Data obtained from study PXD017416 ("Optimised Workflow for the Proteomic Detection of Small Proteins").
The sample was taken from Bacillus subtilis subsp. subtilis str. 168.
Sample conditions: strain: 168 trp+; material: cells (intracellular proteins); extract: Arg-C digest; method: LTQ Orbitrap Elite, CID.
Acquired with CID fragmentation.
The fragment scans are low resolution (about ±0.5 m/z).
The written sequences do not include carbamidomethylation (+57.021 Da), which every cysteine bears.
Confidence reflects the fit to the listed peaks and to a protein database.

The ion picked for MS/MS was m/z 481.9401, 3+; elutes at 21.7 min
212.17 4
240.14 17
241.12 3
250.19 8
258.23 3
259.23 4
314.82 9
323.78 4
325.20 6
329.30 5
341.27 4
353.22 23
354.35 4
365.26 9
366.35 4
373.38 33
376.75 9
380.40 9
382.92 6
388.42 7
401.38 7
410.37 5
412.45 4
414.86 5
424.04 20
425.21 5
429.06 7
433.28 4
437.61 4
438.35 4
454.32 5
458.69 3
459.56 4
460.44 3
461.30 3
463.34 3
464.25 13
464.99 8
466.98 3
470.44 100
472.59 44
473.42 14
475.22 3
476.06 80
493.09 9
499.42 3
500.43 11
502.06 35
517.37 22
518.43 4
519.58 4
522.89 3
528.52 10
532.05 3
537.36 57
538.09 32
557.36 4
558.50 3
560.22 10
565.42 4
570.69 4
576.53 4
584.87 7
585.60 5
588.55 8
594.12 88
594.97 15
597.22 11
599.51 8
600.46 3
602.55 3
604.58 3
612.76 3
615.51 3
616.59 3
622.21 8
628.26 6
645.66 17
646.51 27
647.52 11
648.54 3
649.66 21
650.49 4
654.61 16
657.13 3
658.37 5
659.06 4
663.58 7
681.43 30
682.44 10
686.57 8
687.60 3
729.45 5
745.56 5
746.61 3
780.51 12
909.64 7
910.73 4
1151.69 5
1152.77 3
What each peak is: b2-18 = 240.14 | b3-18 = 353.22 | b3-18 iso1 = 354.35 | y6^2+ = 373.38 | y3 = 388.42 | b8^2+ = 464.25 | precursor-18^3+ = 476.06 | y4-17 = 500.43 | y8^2+ = 502.06 | y4 = 517.37 | y4 iso1 = 518.43 | y9-18^2+ or b9^2+ = 528.52 | y9^2+ = 537.36 | y10^2+ = 594.12 | y5 = 646.51 | y5 iso1 = 647.52 | b11^2+ or y11-17^2+ = 649.66 | b6-18 = 681.43 | b6-18 iso1 = 682.44 | y6 = 745.56 | y6 iso1 = 746.61 | b7-18 = 780.51
Leading candidate: EQLAKEVEELKK
Reliability: firm
Elemental formula: C63H110N16O22
Calculated monoisotopic mass: 1442.7981 Da
Cleavages seen: 7 of 11
Source protein: Bifunctional protein FolD (folD, P54382)
Taxon: Bacillus subtilis
Measured neutral mass: 1442.798 Da
Order not fixed by the main ion series: E1-Q2, K5-E6, L10-K12